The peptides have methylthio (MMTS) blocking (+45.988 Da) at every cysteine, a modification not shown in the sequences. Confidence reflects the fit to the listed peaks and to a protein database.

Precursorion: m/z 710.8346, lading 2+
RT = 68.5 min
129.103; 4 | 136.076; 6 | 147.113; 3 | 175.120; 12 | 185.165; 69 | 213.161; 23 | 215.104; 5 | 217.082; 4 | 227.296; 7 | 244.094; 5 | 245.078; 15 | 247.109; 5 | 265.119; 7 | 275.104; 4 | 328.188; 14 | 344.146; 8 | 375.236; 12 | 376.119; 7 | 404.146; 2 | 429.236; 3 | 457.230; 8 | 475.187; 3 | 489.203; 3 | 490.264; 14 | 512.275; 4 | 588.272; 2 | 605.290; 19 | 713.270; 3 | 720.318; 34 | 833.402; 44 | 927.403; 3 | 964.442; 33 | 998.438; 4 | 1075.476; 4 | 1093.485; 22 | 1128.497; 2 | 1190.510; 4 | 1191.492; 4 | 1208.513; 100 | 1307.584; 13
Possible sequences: {"IVDEMLDDDTVR": 0.99}
PTMs: none | Chemical formula: C58H97N15O24S | Theoretical neutral mass: 1419.6552 Da | Mass error: -0.4 ppm | Explained intensity: 89% | Bonds covered: 10 of 11 | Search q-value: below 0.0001 | Stretches of unproven order: T10-V11
Assigned peaks:
| m/z | ion |
|---|---|
| 175.120 | y1 |
| 375.236 | y3 |
| 490.264 | y4 |
| 605.290 | y5 |
| 720.318 | y6 |
| 833.402 | y7 |
| 964.442 | y8 |
| 1093.485 | y9 |
| 1208.513 | y10 |
| 1307.584 | y11 |
| 213.161 | b2 |
| 328.188 | b3 |
| 457.230 | b4 |
| 588.272 | b5 |
| 1075.476 | y9-H2O |
| 1190.510 | y10-H2O |
| 1191.492 | y10-NH3 |
| 185.165 | a2 |
| 429.236 | a4 |
| 215.104 | internal VD |
| 217.082 | internal DT |
| 245.078 | internal DE |
| 344.146 | internal VDE |
| 376.119 | internal DEM |
| 475.187 | internal VDEM |
| 489.203 | internal DEML |

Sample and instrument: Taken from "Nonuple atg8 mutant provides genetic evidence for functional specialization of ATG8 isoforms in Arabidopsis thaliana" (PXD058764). Species of origin: Arabidopsis thaliana. Sample conditions: strain: Col-0; material: seedlings, 7-day-old; extract: streptavidin pull-down of biotinylated proteins, on-bead trypsin digest. The peptides come from proteins digested with trypsin. Acquisition details: instrument Orbitrap Exploris 480, fragmentation HCD.